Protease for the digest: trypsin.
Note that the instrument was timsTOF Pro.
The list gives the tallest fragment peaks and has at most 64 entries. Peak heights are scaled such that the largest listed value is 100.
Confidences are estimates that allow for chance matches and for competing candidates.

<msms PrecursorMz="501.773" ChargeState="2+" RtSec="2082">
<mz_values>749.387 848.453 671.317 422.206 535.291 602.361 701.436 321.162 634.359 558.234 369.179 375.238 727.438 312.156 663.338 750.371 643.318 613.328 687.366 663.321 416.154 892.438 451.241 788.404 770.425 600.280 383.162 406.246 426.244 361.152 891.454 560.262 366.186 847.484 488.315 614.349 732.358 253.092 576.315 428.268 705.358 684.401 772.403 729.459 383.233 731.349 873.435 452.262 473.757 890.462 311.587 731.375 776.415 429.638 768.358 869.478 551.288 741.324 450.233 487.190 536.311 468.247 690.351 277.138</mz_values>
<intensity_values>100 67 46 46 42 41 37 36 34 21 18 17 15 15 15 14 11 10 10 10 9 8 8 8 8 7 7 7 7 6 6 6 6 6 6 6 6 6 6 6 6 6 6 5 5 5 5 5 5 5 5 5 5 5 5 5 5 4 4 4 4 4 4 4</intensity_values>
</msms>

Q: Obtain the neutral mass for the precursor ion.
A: 1001.531 Da, from (m/z − 1.00728) × 2.

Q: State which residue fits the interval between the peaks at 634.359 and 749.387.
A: A gap of 115.028 fits aspartate (D), residue mass 115.027.

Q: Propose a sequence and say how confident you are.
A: GPVDVITC(+71.04)K [99%]

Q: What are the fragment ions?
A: 321.162 y2+ +C(+71.04)K; 422.206 y3+ +T; 535.291 y4+ +I; 634.359 y5+ +V; 749.387 y6+ +D; 848.453 y7+ +V; 369.179 b4+; 468.247 b5+ +V; 731.375 y6-H2O+; 732.358 y6-NH3+; 366.186 y6-H2O++; 450.233 b5-H2O+; 312.156 internal PVD

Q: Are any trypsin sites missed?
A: No site was missed.

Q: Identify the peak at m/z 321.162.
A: You are looking at y2+ at m/z 321.162, which corresponds to the last 2 residues (CK), charge 1+.

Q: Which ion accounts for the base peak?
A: Assignment for m/z 749.387: y6+, i.e. the last 6 residues (DVITCK), charge 1+.

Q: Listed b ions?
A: b4 and b5.